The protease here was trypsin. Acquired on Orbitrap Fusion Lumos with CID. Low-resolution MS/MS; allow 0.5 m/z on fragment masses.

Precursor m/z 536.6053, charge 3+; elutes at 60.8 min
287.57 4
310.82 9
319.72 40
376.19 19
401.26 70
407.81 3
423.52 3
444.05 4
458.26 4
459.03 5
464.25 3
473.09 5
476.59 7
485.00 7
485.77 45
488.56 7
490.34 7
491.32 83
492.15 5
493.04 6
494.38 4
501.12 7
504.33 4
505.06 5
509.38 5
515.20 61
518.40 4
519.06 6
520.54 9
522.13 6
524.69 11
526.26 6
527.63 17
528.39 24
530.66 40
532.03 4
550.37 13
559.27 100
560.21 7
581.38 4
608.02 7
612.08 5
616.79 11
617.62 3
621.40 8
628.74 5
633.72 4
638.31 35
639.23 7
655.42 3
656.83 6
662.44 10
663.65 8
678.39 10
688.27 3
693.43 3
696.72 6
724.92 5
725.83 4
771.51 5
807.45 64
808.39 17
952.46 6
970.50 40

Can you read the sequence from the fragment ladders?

Precursor m/z = 536.6053, charge = 3+, neutral mass = 1606.794 Da.

Take water plus a proton (19.018) as the start and read the y series from the C-terminus:
y1 376.19: +357.17 = K(+229.16)
y2 491.32: +115.13 = D
y3 638.31: +146.99 = a gap consistent with F, or M(+15.99)
What is left from the last y ion to MH+: 969.49 = a gap, left open

b ladder, read from the N-terminal end, beginning with a proton (1.007):
b2 458.26: +457.25 = possibly D + L/I, or E + V, or M + P, or N + N, after taking off the terminal +229.16
b3 621.40: +163.14 = Y
b4 678.39: +56.99 = G
b5 807.45: +129.06 = E
b6 970.50: +163.05 = Y
From the last b ion to the whole peptide (MH+ - H2O): 619.29 = a gap, left open

The steps fix <457.25>YGEY<146.99>DK(tmt), where a mass stands for residues that they leave open.

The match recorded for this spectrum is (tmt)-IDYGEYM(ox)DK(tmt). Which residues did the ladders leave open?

(tmt)-ID weighs 457.274, for the gap of 457.25.
M(ox) weighs 147.035, for the gap of 146.99.
Whole peptide: calculated 1606.795 Da, measured 1606.794.

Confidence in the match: firm
Assignments:
m/z 319.72: y3++
m/z 376.19: y1
m/z 401.26: y4++
m/z 458.26: b2
m/z 485.77: b6++
m/z 491.32: y2
m/z 492.15: y2 isotope
m/z 494.38: y6++
m/z 530.66: prec-H2O+++
m/z 550.37: b7-H2O++
m/z 559.27: b7++
m/z 616.79: b8++
m/z 621.40: b3
m/z 638.31: y3
m/z 639.23: y3 isotope
m/z 678.39: b4
m/z 807.45: b5
m/z 808.39: b5 isotope
m/z 952.46: b6-H2O
m/z 970.50: b6